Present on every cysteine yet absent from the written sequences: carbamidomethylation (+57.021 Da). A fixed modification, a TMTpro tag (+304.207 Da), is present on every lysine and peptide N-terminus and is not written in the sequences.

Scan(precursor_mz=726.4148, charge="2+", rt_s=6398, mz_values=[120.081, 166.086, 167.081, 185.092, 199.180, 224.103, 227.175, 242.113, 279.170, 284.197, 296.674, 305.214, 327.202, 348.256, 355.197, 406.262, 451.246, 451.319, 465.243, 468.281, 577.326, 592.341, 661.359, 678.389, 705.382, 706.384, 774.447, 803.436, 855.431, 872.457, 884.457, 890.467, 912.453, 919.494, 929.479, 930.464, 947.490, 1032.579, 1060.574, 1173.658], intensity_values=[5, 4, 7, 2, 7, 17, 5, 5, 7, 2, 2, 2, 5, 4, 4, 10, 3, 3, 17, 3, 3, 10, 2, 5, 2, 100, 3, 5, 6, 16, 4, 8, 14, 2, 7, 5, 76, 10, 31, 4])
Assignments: 120.081 -> F immonium, 166.086 -> y1, 167.081 -> int. PS-H2O, 185.092 -> int. PS, 199.180 -> int. LL-CO, 224.103 -> int. PSG-H2O, 227.175 -> int. LL, 242.113 -> int. PSG, 279.170 -> y2, 284.197 -> int. GLL, 305.214 -> tag ion, 355.197 -> int. PSGL, 406.262 -> b1, 468.281 -> int. PSGLL, 592.341 -> b2, 678.389 -> a3, 706.384 -> b3, 803.436 -> b4, 872.457 -> b5-H2O, 890.467 -> b5, 919.494 -> a6, 929.479 -> b6-H2O, 930.464 -> b6-NH3, 947.490 -> b6, 1032.579 -> a7, 1060.574 -> b7, 1173.658 -> b8
Best hit: TWNPSGLLLF, high, 99%
Mods: only the fixed ones
Theoretical neutral mass: 1450.8145 Da
Species: Rattus norvegicus
Order not fixed by the main ion series: none

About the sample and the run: Sample source (organism): Rattus norvegicus. The sample: material: hippocampus; time: aged (70 weeks old at start); tmt mix: ethanol gavage and water gavage rats; fraction: 19. The sample was digested using trypsin. These spectra were measured on Q Exactive HF.